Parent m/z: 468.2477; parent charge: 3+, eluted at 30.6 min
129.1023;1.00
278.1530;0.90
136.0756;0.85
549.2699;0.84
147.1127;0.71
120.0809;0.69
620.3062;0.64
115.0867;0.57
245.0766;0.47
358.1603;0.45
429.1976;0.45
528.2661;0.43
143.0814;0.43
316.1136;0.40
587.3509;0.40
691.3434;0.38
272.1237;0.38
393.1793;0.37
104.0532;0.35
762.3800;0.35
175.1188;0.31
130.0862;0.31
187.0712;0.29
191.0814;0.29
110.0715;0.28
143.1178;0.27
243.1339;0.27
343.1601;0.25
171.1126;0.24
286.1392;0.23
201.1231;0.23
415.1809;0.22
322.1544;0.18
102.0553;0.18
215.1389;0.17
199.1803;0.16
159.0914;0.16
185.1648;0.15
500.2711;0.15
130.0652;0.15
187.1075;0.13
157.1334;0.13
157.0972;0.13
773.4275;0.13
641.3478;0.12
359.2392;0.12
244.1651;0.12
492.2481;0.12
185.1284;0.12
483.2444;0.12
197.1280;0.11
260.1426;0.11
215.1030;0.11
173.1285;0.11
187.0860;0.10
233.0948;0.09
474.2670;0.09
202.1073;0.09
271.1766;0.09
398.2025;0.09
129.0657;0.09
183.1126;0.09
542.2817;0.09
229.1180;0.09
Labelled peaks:
y1	147.1127
y2	278.1530
y3	393.1793
y4	492.2481
y5	549.2699
y6	620.3062
y7	691.3434
y8	762.3800
b2	171.1126
b3	286.1392
b4	415.1809
b5	528.2661
b6	641.3478
y1-H2O	129.1023
y1-NH3	130.0862
y2-H2O	260.1426
a2	143.1178
a5	500.2711
internal GVD	272.1237
internal ADE	316.1136
internal AGVD	343.1601
internal DEL	358.1603
internal ADEL	429.1976
Imm-E	102.0553
Imm-M	104.0532
What it could be:
1. VADELIAAAGVDMK 99%
Modified residues: none | Calculated monoisotopic mass: 1401.7174 Da | Precursor error: +2.8 ppm | Matched intensity: 54% | Cleavages seen: 12 of 13 | Residues the ladder does not order: V1-A2

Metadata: The protease used was trypsin. Recorded with HCD fragmentation (instrument: Q Exactive).